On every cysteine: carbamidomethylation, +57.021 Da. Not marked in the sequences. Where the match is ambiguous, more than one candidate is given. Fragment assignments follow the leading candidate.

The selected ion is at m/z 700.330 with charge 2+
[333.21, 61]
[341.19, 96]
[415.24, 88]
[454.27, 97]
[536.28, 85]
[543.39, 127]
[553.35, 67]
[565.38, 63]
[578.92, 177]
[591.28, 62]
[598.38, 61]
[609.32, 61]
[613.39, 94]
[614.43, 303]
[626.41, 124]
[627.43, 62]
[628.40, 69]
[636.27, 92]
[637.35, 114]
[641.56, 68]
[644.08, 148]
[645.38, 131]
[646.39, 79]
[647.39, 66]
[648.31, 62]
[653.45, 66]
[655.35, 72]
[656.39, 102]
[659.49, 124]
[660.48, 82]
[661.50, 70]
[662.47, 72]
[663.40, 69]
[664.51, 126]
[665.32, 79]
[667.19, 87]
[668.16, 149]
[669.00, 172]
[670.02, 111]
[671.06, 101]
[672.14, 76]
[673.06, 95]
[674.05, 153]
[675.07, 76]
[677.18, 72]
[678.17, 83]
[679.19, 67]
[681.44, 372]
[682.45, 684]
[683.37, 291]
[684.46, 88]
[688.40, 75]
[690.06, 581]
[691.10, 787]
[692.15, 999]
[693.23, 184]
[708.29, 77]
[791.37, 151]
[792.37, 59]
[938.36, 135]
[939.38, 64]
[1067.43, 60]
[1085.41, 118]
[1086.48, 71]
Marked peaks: 333.21 = y3, 543.39 = y9 2+, 578.92 = y10 2+, 591.28 = b6-H2O, 609.32 = b6, 614.43 = y11 2+, 691.10 = precursor-H2O 2+, 692.15 = y6, 693.23 = y6 M+1, 708.29 = b7, 791.37 = y7, 792.37 = y7 M+1, 938.36 = y8, 939.38 = y8 M+1, 1085.41 = y9, 1086.48 = y9 M+1
ID: ATAAM[Oxidation]M[Oxidation]VPFDSVK
Assignment confidence: 99%
Mods: oxidation on M5 and oxidation on M6
Elemental formula: C60H98N14O20S2
Order taken from the database: A1-T2, P8-D10, S11-K13

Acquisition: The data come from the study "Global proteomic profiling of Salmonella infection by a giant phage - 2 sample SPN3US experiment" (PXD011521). The peptides come from proteins digested with trypsin. Mass spectrometer: LTQ Orbitrap Velos. Low-resolution MS/MS; allow 0.5 m/z on fragment masses.